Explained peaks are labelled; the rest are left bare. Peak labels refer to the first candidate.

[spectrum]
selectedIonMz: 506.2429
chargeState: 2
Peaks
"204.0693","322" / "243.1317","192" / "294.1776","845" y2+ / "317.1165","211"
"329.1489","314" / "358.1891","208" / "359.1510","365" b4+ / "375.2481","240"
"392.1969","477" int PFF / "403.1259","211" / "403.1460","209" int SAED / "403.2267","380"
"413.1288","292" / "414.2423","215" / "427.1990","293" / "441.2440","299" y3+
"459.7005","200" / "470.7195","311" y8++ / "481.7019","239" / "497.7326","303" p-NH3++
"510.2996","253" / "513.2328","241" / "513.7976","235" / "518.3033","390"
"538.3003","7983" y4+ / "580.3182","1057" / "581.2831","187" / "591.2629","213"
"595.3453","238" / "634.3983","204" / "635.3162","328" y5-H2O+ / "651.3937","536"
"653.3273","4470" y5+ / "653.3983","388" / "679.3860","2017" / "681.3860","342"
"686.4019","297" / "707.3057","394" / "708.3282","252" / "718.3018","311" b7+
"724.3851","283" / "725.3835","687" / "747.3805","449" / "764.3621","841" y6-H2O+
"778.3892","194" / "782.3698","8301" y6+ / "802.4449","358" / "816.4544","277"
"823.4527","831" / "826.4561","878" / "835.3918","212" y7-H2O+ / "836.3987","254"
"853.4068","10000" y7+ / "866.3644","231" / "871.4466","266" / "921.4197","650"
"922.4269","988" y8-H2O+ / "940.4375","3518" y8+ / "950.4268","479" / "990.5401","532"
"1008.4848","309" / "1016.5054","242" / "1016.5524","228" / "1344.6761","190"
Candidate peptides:
- ASAEDPFFK, 0.99
Chemical formula: C47H66N10O15; Monoisotopic mass: 1010.4709 Da; Precursor mass error: +0.3 ppm; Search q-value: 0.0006; Protein: Sal-like protein 3 (Sall3, Q62255); Location: 418-426; Precursor neutral mass: 1010.471 Da; Order not shown by the fragments: F8-K9

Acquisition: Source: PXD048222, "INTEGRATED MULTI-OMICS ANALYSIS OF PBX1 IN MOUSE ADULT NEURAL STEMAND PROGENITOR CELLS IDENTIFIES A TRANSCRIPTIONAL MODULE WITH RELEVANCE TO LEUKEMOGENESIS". The specimen is from Mus musculus. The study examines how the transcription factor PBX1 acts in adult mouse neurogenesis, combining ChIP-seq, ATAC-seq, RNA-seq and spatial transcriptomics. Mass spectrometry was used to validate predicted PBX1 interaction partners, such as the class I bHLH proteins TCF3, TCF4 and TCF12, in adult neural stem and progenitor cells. For digestion, trypsin was used. The spectra were recorded on timsTOF Pro 2. Processing: isotope clusters collapsed and converted to charge 1; other peaks left as measured.